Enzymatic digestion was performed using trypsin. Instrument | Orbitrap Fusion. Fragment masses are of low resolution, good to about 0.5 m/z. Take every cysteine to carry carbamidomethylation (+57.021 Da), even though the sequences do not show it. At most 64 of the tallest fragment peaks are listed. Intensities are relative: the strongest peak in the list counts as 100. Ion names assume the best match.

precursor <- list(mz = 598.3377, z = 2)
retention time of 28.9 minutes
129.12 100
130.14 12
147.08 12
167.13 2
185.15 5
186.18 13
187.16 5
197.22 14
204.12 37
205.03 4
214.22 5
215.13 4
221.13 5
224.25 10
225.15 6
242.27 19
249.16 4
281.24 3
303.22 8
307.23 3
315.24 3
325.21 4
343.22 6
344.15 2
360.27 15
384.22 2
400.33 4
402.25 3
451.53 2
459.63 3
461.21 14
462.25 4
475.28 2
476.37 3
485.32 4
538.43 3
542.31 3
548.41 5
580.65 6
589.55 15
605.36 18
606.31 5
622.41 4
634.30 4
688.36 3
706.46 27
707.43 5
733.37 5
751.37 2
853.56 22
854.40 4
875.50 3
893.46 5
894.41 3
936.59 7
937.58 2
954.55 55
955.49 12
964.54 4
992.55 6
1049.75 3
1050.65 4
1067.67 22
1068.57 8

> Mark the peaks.
y1-H2O	129.12
y10	954.55
y2	204.12
y8	706.46
y9	853.56
y11	1067.67
b2	242.27
y7	605.36
y4	360.27
p-H2O(2+)	589.55
y5	461.21
y2-H2O	186.18
y1	147.08
y10 13C	955.49
b2-H2O	224.25
y11 13C	1068.57
y3	303.22
y10-H2O	936.59
b10	992.55
y7 13C	606.31
y6	548.41
a2	214.22
b9	893.46
y9 13C	854.40
y11-NH3	1050.65
b3-H2O	325.21
a10	964.54
y8-H2O	688.36
b9-H2O	875.50
b9 13C	894.41
a3	315.24

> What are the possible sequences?
1. KLTFTGSTGVGK (confidence 0.99)

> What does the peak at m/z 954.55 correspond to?
The peak at m/z 954.55 belongs to y10, i.e. the last 10 residues (TFTGSTGVGK), charge 1+.

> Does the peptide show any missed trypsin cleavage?
1, on the C-terminal side of K1.

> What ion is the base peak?
m/z 129.12 represents y1-H2O, namely the last residue (K), charge 1+ after loss of water.